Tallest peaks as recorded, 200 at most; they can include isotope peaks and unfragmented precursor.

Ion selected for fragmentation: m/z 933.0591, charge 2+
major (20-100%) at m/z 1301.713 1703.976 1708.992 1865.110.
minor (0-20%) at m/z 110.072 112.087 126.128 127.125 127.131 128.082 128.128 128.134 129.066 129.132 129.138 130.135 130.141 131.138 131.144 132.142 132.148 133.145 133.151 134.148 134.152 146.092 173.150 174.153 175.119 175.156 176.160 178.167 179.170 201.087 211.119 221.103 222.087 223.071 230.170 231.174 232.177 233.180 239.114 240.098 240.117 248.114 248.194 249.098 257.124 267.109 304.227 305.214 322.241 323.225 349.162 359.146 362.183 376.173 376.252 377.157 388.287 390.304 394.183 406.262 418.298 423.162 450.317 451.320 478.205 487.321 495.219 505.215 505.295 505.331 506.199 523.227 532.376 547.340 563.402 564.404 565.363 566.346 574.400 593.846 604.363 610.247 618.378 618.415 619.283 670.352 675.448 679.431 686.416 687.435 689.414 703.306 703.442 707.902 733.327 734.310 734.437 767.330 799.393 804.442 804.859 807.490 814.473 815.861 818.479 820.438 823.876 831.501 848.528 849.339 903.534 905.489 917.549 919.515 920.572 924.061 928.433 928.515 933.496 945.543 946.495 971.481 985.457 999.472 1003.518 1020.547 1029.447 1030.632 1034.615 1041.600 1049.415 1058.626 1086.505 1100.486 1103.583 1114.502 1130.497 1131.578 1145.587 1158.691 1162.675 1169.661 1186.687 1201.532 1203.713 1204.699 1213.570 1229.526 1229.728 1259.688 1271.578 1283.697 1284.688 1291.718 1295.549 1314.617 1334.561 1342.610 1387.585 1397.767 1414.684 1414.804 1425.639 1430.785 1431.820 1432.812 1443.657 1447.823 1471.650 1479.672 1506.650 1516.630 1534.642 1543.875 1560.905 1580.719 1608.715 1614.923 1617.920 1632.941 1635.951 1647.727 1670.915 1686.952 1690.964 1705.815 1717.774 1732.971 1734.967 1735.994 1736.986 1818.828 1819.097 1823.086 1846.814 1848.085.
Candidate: [TMTpro]-IREQNLQDIK[TMTpro], 0.98
Molecular formula: C69[13C]14H143N19[15N]4O24; Precursor mass error: +0.5 ppm; Matched intensity: 66%; Backbone bonds with an ion: 9 of 9; Taxon: Python bivittatus; Precursor neutral mass: 1864.104 Da
Explained peaks: 451.320 is y1, 564.404 is y2, 679.431 is y3, 807.490 is y4, 920.572 is y5, 1034.615 is y6, 1162.675 is y7, 1291.718 is y8, 1447.823 is y9, 418.298 is b1, 574.400 is b2, 703.442 is b3, 831.501 is b4, 945.543 is b5, 1058.626 is b6, 1186.687 is b7, 593.846 is b7^2, 1301.713 is b8, 1414.804 is b9, 707.902 is b9^2, 1430.785 is y9-NH3, 686.416 is b3-NH3, 814.473 is b4-NH3, 928.515 is b5-NH3, 1041.600 is b6-NH3, 1169.661 is b7-NH3, 1283.697 is b8-H2O, 1284.688 is b8-NH3, 1397.767 is b9-NH3, 390.304 is a1, 675.448 is a3, 917.549 is a5, 1030.632 is a6, 1158.691 is a7, 924.061 is prec-H2O^2, 1865.110 is prec, 112.087 is imm R-NH3, 305.214 is tag ion, 126.128 is reporter ion, 127.125 is reporter ion, 127.131 is reporter ion, 128.128 is reporter ion, 128.134 is reporter ion, 129.132 is reporter ion, 129.138 is reporter ion, 130.135 is reporter ion, 130.141 is reporter ion, 131.138 is reporter ion, 131.144 is reporter ion, 132.142 is reporter ion, 132.148 is reporter ion, 133.145 is reporter ion, 133.151 is reporter ion, 134.148 is reporter ion, 134.152 is reporter ion

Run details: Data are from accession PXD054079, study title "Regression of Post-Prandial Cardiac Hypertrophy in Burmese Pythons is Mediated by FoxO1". In terms of species, the sample is from Python bivittatus. Sample details: material: heart ventricle tissue; mixed: pooled feeding timepoints (TMT multiplex). Digestion: trypsin. The experiment used Q Exactive HF-X as its mass spectrometer. The software merged each recognised isotope cluster into one peak at charge 1.